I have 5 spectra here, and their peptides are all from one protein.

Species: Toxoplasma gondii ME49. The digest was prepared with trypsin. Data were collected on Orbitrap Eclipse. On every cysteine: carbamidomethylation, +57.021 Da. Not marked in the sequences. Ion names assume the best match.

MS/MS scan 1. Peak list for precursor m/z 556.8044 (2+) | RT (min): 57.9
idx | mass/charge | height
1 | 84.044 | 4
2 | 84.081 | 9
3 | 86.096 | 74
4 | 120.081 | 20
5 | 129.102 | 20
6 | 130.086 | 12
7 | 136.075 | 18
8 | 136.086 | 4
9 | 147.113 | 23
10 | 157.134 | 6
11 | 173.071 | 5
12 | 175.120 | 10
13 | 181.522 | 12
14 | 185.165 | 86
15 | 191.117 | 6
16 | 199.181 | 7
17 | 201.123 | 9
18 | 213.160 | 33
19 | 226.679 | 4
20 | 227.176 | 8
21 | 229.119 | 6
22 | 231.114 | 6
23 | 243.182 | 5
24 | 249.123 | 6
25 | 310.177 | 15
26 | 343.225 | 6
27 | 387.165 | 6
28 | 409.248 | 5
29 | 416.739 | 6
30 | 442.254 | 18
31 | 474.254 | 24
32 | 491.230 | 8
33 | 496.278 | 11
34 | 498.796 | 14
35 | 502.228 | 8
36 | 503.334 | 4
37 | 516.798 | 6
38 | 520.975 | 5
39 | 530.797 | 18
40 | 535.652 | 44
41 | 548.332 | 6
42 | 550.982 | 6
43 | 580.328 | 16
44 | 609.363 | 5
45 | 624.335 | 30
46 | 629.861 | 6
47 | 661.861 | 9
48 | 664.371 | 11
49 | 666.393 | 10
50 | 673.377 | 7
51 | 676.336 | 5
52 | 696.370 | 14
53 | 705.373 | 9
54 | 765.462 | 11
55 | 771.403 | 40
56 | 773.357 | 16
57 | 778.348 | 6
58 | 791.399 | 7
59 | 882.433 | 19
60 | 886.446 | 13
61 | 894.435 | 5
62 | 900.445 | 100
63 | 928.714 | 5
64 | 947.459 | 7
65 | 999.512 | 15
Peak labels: 147.113: y(1) +K | 310.177: y(2) +Y | 409.248: y(3) +V | 496.278: y(4) +S | 624.335: y(6) +GA | 771.403: y(7) +F | 900.445: y(8) +E | 999.512: y(9) +V | 213.160: b(2) +LV | 129.102: y(1)-H2O | 130.086: y(1)-NH3 | 882.433: y(8)-H2O | 185.165: a(2) | 201.123: VE-CO internal | 229.119: VE internal | 84.044: immonium E-H2O | 84.081: immonium K-NH3 | 86.096: immonium L/I | 120.081: immonium F | 136.075: immonium Y
Best match: LVEFGASVYK (prob. 99%)

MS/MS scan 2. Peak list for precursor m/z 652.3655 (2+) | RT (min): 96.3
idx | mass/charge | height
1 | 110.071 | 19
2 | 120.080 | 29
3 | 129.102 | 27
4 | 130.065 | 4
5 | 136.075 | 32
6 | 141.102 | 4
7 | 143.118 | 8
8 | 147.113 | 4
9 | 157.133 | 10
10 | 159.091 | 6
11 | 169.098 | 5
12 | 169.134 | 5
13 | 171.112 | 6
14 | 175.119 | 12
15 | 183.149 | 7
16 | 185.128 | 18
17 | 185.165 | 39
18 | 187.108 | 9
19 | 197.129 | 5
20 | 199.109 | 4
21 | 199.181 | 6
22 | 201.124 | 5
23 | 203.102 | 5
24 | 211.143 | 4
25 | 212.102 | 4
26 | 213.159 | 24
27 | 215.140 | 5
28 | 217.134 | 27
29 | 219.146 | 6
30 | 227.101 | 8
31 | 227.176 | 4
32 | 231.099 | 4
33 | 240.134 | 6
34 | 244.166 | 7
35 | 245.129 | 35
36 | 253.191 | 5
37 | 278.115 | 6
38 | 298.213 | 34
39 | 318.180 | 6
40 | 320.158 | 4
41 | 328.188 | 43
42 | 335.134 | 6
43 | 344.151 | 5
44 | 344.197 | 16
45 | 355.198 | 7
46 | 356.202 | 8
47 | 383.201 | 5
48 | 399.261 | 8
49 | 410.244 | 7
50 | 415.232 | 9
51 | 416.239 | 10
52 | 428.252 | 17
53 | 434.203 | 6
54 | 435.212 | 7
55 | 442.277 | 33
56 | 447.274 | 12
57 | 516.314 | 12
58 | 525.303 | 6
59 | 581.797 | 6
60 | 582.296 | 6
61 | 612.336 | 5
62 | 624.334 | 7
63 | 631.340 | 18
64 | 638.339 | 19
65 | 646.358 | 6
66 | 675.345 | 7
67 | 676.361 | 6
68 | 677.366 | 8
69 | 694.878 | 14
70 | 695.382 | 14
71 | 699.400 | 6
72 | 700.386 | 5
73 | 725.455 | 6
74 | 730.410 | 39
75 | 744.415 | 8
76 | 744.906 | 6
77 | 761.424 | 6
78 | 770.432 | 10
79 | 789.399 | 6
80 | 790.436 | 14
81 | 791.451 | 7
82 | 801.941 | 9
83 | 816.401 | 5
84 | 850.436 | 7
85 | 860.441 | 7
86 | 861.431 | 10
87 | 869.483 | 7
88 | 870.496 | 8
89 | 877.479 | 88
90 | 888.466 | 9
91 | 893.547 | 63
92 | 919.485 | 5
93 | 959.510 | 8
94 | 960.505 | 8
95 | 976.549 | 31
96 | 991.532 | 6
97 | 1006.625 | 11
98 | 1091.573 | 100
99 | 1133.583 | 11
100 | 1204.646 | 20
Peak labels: 175.119: y(1) +R | 516.314: y(4) +EVL | 631.340: y(5) +D | 730.410: y(6) +V | 877.479: y(7) +F | 976.549: y(8) +V | 1091.573: y(9) +D | 1204.646: y(10) +L | 213.159: b(2) +VL | 328.188: b(3) +D | 959.510: y(8)-NH3 | 185.165: a(2) | 120.080: immonium F | 960.505: y(8)-NH3 iso1
Best match: VLDVFVDEVLR (prob. 99%)

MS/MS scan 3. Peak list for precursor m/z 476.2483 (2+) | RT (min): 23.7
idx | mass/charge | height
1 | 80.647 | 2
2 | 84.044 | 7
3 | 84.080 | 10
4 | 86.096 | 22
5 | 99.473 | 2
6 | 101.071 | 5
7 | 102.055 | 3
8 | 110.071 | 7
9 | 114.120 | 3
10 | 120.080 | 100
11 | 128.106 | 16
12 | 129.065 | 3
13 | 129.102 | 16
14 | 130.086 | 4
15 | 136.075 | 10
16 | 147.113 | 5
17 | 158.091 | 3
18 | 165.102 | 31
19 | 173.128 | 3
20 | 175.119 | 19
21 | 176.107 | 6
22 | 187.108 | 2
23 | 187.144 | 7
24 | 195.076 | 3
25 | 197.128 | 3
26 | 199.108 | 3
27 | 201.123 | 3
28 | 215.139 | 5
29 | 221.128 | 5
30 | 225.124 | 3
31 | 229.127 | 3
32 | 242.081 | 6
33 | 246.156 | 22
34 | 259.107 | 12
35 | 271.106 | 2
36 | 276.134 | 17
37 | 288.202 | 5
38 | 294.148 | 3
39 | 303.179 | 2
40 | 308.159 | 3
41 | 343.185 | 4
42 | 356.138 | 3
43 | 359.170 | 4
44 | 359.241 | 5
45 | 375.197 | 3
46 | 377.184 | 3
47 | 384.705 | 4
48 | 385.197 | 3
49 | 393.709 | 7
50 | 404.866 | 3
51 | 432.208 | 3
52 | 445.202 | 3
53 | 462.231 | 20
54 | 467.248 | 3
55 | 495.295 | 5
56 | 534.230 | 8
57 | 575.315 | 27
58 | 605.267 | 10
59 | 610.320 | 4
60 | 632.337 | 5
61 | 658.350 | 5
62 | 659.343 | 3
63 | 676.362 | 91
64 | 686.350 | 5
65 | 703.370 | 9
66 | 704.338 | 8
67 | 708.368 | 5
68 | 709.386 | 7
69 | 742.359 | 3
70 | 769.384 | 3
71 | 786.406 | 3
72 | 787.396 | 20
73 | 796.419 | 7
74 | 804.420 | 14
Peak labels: 175.119: y(1) +R | 246.156: y(2) +A | 375.197: y(3) +E | 462.231: y(4) +S | 575.315: y(5) +L | 676.362: y(6) +T | 804.420: y(7) +Q | 276.134: b(2) +FQ | 377.184: b(3) +T | 158.091: y(1)-NH3 | 229.127: y(2)-NH3 | 445.202: y(4)-NH3 | 658.350: y(6)-H2O | 786.406: y(7)-H2O | 787.396: y(7)-NH3 | 393.709: y(7)-H2O^2 | 259.107: b(2)-NH3 | 359.170: b(3)-H2O | 173.128: LS-CO internal | 187.144: TL-CO internal | 197.128: TL-H2O internal | 201.123: LS internal | 215.139: TL internal | 84.044: immonium E-H2O | 86.096: immonium L/I | 101.071: immonium Q | 102.055: immonium E | 120.080: immonium F
Best match: FQTLSEAR (prob. 99%)

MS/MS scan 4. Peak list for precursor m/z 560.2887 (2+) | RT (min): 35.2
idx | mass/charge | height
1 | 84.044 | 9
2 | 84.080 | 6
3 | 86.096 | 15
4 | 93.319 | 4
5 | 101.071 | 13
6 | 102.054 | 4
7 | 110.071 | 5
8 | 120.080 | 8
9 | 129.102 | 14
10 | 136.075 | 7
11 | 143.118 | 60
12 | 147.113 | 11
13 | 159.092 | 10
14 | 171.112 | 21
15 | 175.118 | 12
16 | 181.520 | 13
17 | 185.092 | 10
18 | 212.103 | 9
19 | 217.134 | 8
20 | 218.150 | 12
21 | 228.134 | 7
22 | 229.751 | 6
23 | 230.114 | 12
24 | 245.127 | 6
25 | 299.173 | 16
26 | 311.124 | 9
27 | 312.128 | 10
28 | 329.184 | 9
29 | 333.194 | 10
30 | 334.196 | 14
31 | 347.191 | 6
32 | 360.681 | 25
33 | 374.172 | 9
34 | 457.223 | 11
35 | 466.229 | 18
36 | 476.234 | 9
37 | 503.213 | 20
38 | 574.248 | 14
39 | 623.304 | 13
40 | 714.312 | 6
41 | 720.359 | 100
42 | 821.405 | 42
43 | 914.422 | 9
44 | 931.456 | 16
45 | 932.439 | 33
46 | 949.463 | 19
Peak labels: 147.113: y(1) +K | 218.150: y(2) +A | 347.191: y(3) +E | 476.234: y(4) +E | 623.304: y(5) +F | 720.359: y(6) +P | 360.681: y(6)^2 | 821.405: y(7) +T | 949.463: y(8) +Q | 171.112: b(2) +AV | 299.173: b(3) +Q | 129.102: y(1)-H2O | 329.184: y(3)-H2O | 931.456: y(8)-H2O | 932.439: y(8)-NH3 | 466.229: y(8)-H2O^2 | 143.118: a(2) | 212.103: QT-H2O internal | 217.134: PF-CO internal | 228.134: VQ internal | 230.114: QT internal | 245.127: PF internal | 374.172: PFE internal | 503.213: PFEE internal | 574.248: PFEEA internal | 84.044: immonium E-H2O | 84.080: immonium K-NH3 | 101.071: immonium Q | 102.054: immonium E | 120.080: immonium F
Best match: AVQTPFEEAK (prob. 99%)

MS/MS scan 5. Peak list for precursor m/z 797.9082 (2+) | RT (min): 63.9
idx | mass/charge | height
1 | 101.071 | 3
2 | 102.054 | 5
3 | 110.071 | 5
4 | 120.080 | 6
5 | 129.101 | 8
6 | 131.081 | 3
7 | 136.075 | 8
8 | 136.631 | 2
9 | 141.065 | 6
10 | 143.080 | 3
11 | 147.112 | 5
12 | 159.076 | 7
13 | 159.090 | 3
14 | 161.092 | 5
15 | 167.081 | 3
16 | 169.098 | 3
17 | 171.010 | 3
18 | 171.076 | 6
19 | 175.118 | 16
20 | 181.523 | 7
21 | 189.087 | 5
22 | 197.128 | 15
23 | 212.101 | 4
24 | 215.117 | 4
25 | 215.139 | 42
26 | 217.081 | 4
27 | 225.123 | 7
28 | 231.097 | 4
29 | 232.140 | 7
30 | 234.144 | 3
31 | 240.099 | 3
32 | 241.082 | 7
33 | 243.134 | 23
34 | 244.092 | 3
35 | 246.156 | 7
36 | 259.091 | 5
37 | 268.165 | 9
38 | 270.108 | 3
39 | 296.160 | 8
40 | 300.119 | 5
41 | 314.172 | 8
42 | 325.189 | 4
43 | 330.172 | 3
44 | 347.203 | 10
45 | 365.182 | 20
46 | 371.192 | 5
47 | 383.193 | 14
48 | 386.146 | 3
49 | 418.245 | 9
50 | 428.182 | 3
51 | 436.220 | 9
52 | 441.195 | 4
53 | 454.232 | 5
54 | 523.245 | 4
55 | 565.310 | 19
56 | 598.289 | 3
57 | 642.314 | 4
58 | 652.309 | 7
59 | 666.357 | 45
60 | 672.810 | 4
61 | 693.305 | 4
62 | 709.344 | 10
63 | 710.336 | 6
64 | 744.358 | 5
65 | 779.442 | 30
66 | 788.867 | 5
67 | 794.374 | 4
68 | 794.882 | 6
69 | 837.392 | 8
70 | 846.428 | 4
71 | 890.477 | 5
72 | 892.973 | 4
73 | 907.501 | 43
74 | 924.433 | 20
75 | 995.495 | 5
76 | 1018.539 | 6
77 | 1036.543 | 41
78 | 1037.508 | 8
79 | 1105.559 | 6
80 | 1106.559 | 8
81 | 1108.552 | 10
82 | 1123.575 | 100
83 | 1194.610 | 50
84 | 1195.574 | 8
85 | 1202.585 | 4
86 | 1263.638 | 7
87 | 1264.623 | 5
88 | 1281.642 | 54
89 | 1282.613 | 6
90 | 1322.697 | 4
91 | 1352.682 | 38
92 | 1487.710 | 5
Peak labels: 175.118: y(1) +R | 246.156: y(2) +A | 347.203: y(3) +T | 418.245: y(4) +A | 565.310: y(5) +F | 666.357: y(6) +T | 779.442: y(7) +L | 907.501: y(8) +Q | 1036.543: y(9) +E | 1123.575: y(10) +S | 1194.610: y(11) +A | 1281.642: y(12) +S | 1352.682: y(13) +A | 243.134: b(2) +EL | 314.172: b(3) +A | 890.477: y(8)-NH3 | 1018.539: y(9)-H2O | 1105.559: y(10)-H2O | 1263.638: y(12)-H2O | 1264.623: y(12)-NH3 | 225.123: b(2)-H2O | 296.160: b(3)-H2O | 383.193: b(4)-H2O | 454.232: b(5)-H2O | 102.054: a(1) | 215.139: a(2) | 131.081: AS-CO internal | 141.065: AS-H2O internal | 159.076: AS internal | 217.081: SE internal | 371.192: EQL internal | 101.071: immonium Q | 120.080: immonium F | 1106.559: y(10)-H2O iso1
Best match: ELASASEQLTFATAR (prob. 99%)
Probable second peptide in the scan: STEEENLTGFSSALSQGPHGEGR [z=3] - 189.087: b(2) | 232.140: y(2) | 837.392: y(8) | 924.433: y(9) | 1037.508: y(10) | 1108.552: y(11) | 1195.574: y(12) | 1282.613: y(13)

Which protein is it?
Alpha-glucan water dikinase 1, putative (TGME49_214260, S8G4I1).